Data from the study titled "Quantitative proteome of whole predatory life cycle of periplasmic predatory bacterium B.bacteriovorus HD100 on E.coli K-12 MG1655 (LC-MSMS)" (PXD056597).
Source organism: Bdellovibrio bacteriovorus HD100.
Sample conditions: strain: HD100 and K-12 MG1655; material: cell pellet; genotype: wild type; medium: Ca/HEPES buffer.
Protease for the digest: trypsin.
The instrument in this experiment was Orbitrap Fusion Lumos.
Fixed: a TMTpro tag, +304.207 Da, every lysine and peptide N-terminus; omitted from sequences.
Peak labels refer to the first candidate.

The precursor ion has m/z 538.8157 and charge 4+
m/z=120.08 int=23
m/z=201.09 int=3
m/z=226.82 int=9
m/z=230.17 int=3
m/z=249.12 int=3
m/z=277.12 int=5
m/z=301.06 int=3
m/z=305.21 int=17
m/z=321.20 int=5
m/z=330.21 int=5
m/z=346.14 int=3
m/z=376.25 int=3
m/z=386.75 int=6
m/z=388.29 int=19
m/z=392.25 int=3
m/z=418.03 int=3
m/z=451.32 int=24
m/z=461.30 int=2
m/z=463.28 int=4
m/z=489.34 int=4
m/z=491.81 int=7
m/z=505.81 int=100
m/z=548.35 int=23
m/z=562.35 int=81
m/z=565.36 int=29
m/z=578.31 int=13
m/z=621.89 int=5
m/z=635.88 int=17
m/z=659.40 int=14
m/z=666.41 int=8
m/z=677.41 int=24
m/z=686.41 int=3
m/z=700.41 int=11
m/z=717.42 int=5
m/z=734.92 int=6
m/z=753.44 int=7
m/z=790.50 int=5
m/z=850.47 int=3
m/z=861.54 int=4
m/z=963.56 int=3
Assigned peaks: 451.32: y1, 565.36: y2, 666.41: y3, 753.44: y4, 392.25: b1, 463.28: b2, 578.31: b3, 505.81: b4++, 562.35: b5++, 635.88: b6++, 700.41: b7++, 734.92: b8-H2O++, 249.12: FE-CO internal, 277.12: FE internal, 120.08: immonium F, 305.21: tag ion
Ranking:
1. SADKIFESTNK (99%)
Mods: only the fixed ones; Monoisotopic mass: 2151.2357 Da; Intensity explained: 68%; Bond coverage: 10 of 10; From protein: 2-oxoadipate dioxygenase/decarboxylase (Bd2420, Q6MKH3); Species: Bdellovibrio bacteriovorus